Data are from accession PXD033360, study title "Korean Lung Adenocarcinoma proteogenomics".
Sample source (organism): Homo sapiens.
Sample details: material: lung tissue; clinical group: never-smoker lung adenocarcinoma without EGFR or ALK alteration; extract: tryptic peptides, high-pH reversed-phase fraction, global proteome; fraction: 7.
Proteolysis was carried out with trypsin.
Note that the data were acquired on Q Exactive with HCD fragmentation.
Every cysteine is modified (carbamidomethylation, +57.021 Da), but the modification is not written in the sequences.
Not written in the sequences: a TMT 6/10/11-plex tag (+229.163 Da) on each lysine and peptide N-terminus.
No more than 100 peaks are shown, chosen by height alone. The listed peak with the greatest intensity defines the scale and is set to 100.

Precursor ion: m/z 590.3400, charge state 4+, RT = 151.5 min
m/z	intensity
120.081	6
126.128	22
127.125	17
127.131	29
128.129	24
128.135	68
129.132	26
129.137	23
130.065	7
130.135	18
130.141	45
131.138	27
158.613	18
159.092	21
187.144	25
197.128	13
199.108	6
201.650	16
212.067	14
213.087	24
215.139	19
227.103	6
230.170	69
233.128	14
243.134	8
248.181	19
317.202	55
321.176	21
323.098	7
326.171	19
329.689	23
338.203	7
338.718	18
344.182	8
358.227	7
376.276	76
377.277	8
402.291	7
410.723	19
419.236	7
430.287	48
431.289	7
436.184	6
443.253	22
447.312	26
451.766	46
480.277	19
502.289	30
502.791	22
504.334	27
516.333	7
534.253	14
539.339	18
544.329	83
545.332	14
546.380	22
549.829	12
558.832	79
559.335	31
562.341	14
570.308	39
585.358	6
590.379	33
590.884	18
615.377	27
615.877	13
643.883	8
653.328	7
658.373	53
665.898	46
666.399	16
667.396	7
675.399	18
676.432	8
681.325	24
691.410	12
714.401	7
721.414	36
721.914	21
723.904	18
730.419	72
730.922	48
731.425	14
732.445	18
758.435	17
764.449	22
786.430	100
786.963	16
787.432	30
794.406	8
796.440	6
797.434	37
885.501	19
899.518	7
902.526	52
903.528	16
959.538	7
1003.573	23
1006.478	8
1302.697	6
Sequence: SLNNQIETLLTPEGSRK [0.99]
Mods: only the fixed ones
Elemental formula: C96[13C]8H178N26[15N]2O33
Precursor error: -0.5 ppm
Intensity explained: 71%
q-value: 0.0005
Protein: Collagen alpha-2(I) chain (COL1A2, P08123)
Residues: 1141-1157
Matched peaks: tag reporter = 126.13; tag reporter = 127.13; tag reporter = 127.13; tag reporter = 128.13; tag reporter = 128.14; tag reporter = 129.13; tag reporter = 129.14; tag reporter = 130.14; tag reporter = 130.14; tag reporter = 131.14; int(TL-CO) = 187.14; int(TL-H2O) = 197.13; int(TP) = 199.11; int(TL) = 215.14; int(PE) = 227.10; cleaved tag = 230.17; int(IE) = 243.13; b1 = 317.20; int(IET-H2O) = 326.17; y4 2+ = 338.72; int(IET) = 344.18; y1 = 376.28; y1 iso1 = 377.28; a2 = 402.29; b2 = 430.29; b2 iso1 = 431.29; y6-NH3 2+ = 443.25; y6 2+ = 451.77; y7 2+ = 502.29; y7 2+ iso1 = 502.79; a3 = 516.33; b3 = 544.33; b3 iso1 = 545.33; y8-H2O 2+ = 549.83; y8 2+ = 558.83; y8 2+ iso1 = 559.34; y9 2+ = 615.38; y9 2+ iso1 = 615.88; b4 = 658.37; y10 2+ = 665.90; y10 2+ iso1 = 666.40; y4 = 676.43; y11-H2O 2+ = 721.41; y11-H2O 2+ iso1 = 721.91; y11 2+ = 730.42; y11 2+ iso1 = 730.92; y11 2+ iso2 = 731.43; a5 = 758.44; b5 = 786.43; y12 2+ = 786.96; b5 iso1 = 787.43; y6-NH3 = 885.50; b6 = 899.52; y6 = 902.53; y6 iso1 = 903.53; y7 = 1003.57